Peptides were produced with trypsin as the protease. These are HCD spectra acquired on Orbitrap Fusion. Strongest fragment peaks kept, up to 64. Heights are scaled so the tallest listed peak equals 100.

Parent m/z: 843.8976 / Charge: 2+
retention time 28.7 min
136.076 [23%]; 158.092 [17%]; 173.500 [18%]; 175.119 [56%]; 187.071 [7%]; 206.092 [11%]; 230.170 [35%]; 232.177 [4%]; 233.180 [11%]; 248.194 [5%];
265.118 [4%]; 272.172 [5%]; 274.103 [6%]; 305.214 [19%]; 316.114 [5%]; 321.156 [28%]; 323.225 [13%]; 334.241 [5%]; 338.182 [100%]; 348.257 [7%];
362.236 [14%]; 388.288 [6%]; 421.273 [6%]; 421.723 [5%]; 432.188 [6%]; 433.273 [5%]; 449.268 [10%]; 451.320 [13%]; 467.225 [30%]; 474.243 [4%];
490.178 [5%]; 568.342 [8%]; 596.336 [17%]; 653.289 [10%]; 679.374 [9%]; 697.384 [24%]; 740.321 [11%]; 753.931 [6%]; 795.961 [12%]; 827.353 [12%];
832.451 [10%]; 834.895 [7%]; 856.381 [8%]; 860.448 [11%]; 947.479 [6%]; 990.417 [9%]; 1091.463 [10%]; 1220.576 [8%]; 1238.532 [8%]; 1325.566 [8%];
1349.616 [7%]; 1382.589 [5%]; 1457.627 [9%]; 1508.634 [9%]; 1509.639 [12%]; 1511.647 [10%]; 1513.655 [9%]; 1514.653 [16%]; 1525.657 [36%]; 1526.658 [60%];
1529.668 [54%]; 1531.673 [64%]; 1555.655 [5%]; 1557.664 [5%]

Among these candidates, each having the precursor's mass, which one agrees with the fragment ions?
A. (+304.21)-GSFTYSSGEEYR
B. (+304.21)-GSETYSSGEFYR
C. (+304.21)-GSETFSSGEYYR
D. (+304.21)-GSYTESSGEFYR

A
The matched b and y ions number 18 for A, 7 for B, 7 for C and 7 for D.

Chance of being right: 99%
Ions assigned: 136.08 is Y immonium; 158.09 is y1-NH3; 175.12 is y1; 187.07 is GE internal; 265.12 is TY internal; 274.10 is SGE internal; 305.21 is cleaved tag; 316.11 is GEE internal; 321.16 is y2-NH3; 334.24 is a1; 338.18 is y2; 362.24 is b1; 421.27 is a2; 449.27 is b2; 467.23 is y3; 568.34 is a3; 596.34 is b3; 653.29 is y5; 679.37 is b4-H2O; 697.38 is b4; 740.32 is y6; 827.35 is y7; 832.45 is a5; 834.90 is precursor-H2O^2+; 860.45 is b5; 947.48 is b6; 990.42 is y8; 1091.46 is y9; 1220.58 is b9; 1238.53 is y10; 1325.57 is y11; 1349.62 is b10